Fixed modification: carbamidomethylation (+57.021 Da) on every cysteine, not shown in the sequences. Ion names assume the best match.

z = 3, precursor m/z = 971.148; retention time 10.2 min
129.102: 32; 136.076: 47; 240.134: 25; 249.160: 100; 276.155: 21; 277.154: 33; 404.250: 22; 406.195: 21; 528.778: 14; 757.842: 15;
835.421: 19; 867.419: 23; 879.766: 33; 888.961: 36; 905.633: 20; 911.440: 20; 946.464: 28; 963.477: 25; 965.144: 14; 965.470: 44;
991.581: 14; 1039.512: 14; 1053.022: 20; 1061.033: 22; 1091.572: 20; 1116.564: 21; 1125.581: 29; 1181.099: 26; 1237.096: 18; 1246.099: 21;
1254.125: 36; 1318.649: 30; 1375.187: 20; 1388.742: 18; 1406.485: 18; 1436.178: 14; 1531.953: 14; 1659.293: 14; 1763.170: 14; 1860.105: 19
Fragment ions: 249.160 [a2] | 136.076 [Imm-Y] | 965.470 [prec-NH3³⁺] | 888.961 [y15²⁺] | 277.154 [b2] | 129.102 [y1-H2O] | 1318.649 [b22²⁺] | 946.464 [y8-NH3] | 963.477 [y8] | 404.250 [y3] | 1061.033 [y18²⁺] | 276.155 [y2] | 1246.099 [b21-NH3²⁺] | 1116.564 [y19-NH3²⁺] | 406.195 [b3] | 1091.572 [y9] | 835.421 [y7] | 965.144 [prec-H2O³⁺]
Likeliest peptide: YLEEQKTENGKDKEQKQTNTDKEK
Conf.: 0.90
Next best: -
PTMs: none; Explained intensity: 56%; Backbone bonds with an ion: 9 of 23; Protein's organism: Homo sapiens; Measured neutral mass: 2910.422 Da; Order taken from the database: Y1-L2, E4-K6, T7-N9, G10-Q15, T18-D21, E23-K24

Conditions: Sample origin: Homo sapiens. Recorded for this sample: clinical group: histologically normal; time: fetal; material: ovary; extract: basic reversed-phase peptide fractionation; method: basic reversed-phase fractionation, LTQ Orbitrap Elite; fraction: 08. enzyme=trypsin. Note that fragmentation was by HCD.